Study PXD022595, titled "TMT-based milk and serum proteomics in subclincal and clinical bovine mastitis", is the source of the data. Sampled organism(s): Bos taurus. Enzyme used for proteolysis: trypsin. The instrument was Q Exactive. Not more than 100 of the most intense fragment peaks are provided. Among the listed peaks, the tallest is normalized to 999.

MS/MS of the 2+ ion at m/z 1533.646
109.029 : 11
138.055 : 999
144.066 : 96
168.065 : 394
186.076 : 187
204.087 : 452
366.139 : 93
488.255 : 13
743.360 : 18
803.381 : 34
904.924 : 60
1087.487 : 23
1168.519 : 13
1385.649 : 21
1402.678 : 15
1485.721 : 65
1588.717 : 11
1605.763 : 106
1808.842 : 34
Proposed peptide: not identified